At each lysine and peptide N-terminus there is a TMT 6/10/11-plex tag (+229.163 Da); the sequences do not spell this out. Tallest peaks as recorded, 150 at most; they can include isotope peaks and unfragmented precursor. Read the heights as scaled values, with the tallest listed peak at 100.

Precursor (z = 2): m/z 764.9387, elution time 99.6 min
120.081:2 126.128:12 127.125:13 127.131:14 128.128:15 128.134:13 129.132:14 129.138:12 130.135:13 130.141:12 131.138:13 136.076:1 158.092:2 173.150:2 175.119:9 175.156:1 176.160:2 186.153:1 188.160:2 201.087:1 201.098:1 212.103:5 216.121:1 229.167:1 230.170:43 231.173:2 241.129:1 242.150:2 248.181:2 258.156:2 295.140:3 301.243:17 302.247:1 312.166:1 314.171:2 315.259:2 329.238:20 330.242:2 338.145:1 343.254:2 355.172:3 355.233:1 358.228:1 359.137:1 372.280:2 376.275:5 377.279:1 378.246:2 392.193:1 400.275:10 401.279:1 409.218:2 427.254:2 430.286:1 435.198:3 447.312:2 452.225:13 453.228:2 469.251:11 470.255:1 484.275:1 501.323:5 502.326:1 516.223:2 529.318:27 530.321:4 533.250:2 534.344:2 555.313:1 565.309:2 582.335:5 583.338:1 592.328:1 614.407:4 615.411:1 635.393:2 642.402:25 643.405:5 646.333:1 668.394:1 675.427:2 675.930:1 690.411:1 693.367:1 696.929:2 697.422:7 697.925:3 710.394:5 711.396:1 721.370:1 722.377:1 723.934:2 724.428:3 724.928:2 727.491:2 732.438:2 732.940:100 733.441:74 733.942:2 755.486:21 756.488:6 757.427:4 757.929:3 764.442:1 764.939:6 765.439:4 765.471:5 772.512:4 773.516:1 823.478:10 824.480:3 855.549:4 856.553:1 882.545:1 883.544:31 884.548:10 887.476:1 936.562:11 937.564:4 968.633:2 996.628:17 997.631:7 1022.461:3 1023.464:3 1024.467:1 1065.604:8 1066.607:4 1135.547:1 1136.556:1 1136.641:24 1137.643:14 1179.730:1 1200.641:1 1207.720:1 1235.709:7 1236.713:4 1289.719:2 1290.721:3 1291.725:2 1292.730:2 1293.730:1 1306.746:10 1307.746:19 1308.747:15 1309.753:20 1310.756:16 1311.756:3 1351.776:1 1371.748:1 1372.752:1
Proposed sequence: VAEILQLPNM[+15.9949]R
Confidence: 99%
Modified residues: oxidation on M10
Calculated monoisotopic mass: 1527.8646 Da
Precursor mass error: -1.1 ppm
Share of listed intensity explained: 75%
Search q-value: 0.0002
Protein: GH08937p (ND-24, Q7JYN2)
Organism: Drosophila melanogaster
Observed mass: 1527.863 Da
Fragment ions: 126.128 = tag reporter; 127.125 = tag reporter; 127.131 = tag reporter; 128.128 = tag reporter; 128.134 = tag reporter; 129.132 = tag reporter; 129.138 = tag reporter; 130.135 = tag reporter; 130.141 = tag reporter; 131.138 = tag reporter; 158.092 = y1-NH3; 175.119 = y1; 230.170 = tag ion; 231.173 = tag ion isotope; 258.156 = y2-CH4SO; 301.243 = a1; 302.247 = a1 isotope; 314.171 = internal AEI; 329.238 = b1; 330.242 = b1 isotope; 355.233 = internal ILQ; 359.137 = internal PNM[+15.9949]; 372.280 = a2; 400.275 = b2; 401.279 = b2 isotope; 427.254 = internal AEIL; 469.251 = y4-CH4SO; 470.255 = y4-CH4SO isotope; 484.275 = internal EILQ; 501.323 = a3; 502.326 = a3 isotope; 516.223 = y4-NH3; 529.318 = b3; 530.321 = b3 isotope; 533.250 = y4; 565.309 = y9²⁺; 582.335 = y5-CH4SO; 583.338 = y5-CH4SO isotope; 614.407 = a4; 615.411 = a4 isotope; 642.402 = b4; 643.405 = b4 isotope; 646.333 = y5; 710.394 = y6-CH4SO; 711.396 = y6-CH4SO isotope; 727.491 = a5; 732.940 = prec-CH4SO²⁺; 733.441 = prec-CH4SO²⁺ isotope; 733.942 = prec-CH4SO²⁺ 2nd isotope; 755.486 = b5; 756.488 = b5 isotope; 764.939 = prec²⁺; 765.439 = prec²⁺ isotope; 823.478 = y7-CH4SO; 824.480 = y7-CH4SO isotope; 855.549 = a6; 856.553 = a6 isotope; 883.544 = b6; 884.548 = b6 isotope; 887.476 = y7; 936.562 = y8-CH4SO; 937.564 = y8-CH4SO isotope; 968.633 = a7; 996.628 = b7; 997.631 = b7 isotope; 1065.604 = y9-CH4SO; 1066.607 = y9-CH4SO isotope; 1136.641 = y10-CH4SO; 1137.643 = y10-CH4SO isotope; 1179.730 = a9; 1200.641 = y10; 1207.720 = b9

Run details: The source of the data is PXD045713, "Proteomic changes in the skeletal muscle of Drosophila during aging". The sample was prepared from Drosophila melanogaster. The sample: run type: fraction series; strain: w1118; material: thorax (skeletal muscle), male; mixed conditions: age 1 week and 8 weeks; fraction: 9. Proteolysis was carried out with trypsin. Run on Orbitrap Fusion, fragmented with HCD.